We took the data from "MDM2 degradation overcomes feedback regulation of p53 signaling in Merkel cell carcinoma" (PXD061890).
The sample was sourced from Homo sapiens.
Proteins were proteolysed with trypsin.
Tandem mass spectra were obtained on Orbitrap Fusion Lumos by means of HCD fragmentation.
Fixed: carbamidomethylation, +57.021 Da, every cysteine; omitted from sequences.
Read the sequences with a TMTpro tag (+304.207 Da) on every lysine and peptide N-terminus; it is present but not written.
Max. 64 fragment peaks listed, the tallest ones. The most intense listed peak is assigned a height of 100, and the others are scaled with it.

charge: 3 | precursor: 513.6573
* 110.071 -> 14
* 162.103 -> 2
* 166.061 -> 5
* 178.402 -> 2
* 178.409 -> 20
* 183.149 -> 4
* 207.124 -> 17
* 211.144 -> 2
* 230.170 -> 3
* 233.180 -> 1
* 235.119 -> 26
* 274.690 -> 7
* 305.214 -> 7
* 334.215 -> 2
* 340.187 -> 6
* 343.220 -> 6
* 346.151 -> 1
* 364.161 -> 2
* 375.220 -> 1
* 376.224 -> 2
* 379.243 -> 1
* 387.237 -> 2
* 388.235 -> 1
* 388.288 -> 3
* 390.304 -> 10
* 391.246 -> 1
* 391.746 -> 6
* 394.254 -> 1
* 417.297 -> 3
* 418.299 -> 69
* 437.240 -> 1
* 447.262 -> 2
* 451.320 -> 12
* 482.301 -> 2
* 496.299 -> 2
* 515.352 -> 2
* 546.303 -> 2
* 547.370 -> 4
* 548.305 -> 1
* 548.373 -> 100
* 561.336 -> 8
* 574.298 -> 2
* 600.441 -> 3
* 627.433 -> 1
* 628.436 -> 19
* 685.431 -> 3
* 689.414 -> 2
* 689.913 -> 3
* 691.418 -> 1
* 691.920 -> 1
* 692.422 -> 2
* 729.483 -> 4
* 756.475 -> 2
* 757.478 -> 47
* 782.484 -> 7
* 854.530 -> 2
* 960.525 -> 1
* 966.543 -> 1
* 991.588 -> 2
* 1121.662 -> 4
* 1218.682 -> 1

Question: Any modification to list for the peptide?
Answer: No, none.

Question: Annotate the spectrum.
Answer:
- 451.320: y1
- 548.373: y2
- 274.690: y2 2+
- 685.431: y3
- 343.220: y3 2+
- 782.484: y4
- 391.746: y4 2+
- 1121.662: y7
- 561.336: y7 2+
- 418.299: b1
- 515.352: b2
- 628.436: b3
- 757.478: b4
- 854.530: b5
- 991.588: b6
- 496.299: b6 2+
- 447.262: y5-H2O 2+
- 390.304: a1
- 600.441: a3
- 729.483: a4
- 183.149: int(PI-CO)
- 207.124: int(PH-CO)
- 211.144: int(PI)
- 235.119: int(PH)
- 340.187: int(PIE)
- 346.151: int(EPH-H2O)
- 364.161: int(EPH)
- 437.240: int(PIEP)
- 574.298: int(PIEPH)
- 110.071: imm(H)
- 305.214: intact tag

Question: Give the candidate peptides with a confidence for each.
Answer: IPIEPHPK
Assignment confidence: high, 99%
Other possibilities: none close

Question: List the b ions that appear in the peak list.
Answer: b1, b2, b3, b4, b5 and b6.

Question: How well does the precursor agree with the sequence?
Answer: The calculated m/z comes out at 513.6565, for an error of +1.5 ppm.